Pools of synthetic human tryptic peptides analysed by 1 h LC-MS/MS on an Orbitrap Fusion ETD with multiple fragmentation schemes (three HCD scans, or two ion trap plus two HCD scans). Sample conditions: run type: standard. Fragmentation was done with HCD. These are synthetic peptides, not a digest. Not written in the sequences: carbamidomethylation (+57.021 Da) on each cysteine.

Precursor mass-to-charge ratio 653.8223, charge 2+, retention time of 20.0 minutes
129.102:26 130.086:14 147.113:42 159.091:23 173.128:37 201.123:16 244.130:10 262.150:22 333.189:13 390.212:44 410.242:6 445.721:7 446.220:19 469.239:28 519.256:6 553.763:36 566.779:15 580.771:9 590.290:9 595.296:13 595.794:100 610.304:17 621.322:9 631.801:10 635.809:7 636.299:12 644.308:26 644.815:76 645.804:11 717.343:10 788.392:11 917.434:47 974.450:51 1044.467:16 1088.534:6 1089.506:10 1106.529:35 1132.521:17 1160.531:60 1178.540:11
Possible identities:
1. SLGSSREAEGWK	99%
Modified residues: none; Molecular formula: C55H87N17O20; Calculated mass: 1305.6313 Da; Error: -1.0 ppm; Matched intensity: 63%; Bond coverage: 7 of 11; Measured neutral mass: 1305.630 Da
Annotation: y1 = 147.113, y2 = 333.189, y3 = 390.212, y4 = 519.256, y5 = 590.290, y10 = 1106.529, y10^2 = 553.763, y11^2 = 610.304, b2 = 201.123, b7 = 717.343, b8 = 788.392, b9 = 917.434, b10 = 974.450, b11 = 1160.531, b11^2 = 580.771, y1-H2O = 129.102, y1-NH3 = 130.086, y10-NH3 = 1089.506, a2 = 173.128, p-H2O^2 = 644.815, immonium W = 159.091